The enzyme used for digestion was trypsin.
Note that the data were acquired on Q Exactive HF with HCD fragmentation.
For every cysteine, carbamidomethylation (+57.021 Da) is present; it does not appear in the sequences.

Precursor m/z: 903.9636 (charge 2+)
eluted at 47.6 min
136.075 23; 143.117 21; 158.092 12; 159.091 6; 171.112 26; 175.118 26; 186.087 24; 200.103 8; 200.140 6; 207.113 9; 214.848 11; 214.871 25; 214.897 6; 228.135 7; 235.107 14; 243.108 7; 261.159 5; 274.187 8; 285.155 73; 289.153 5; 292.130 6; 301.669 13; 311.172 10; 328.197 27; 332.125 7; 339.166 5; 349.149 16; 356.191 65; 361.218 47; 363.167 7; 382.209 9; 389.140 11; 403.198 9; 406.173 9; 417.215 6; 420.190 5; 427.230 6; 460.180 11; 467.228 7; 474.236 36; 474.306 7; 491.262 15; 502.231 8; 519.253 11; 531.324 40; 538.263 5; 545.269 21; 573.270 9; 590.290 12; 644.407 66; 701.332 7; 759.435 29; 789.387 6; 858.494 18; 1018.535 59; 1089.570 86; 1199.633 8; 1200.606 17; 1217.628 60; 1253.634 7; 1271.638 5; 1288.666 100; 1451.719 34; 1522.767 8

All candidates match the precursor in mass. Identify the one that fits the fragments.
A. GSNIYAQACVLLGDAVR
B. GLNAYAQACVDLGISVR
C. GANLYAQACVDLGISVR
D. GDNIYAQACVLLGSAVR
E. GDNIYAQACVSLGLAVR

B
In terms of matched b and y ions, the counts are 2 for A, 20 for B, 18 for C, 2 for D and 2 for E.

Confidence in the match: very strong, 99%
Matched peaks: y12 (1288.67) | y10 (1089.57) | b3 (285.16) | y6 (644.41) | b4 (356.19) | y11 (1217.63) | y9 (1018.54) | y3 (361.22) | y5 (531.32) | y13 (1451.72) | y7 (759.44) | a4 (328.20) | y1 (175.12) | b2 (171.11) | int(NA) (186.09) | Y immonium (136.08) | a2 (143.12) | y8 (858.49) | y11-NH3 (1200.61) | int(NAY) (349.15) | a5 (491.26) | int(AY) (235.11) | y1-NH3 (158.09) | b6 (590.29) | b5 (519.25) | int(AY-CO) (207.11) | b6-NH3 (573.27) | y14 (1522.77) | y2 (274.19) | b5-NH3 (502.23) | int(AQ) (200.10) | y4 (474.31) | int(LN) (228.14) | int(YAQ) (363.17) | int(LN-CO) (200.14) | b8 (789.39) | int(NAYA) (420.19) | y12-NH3 (1271.64) | b4-NH3 (339.17)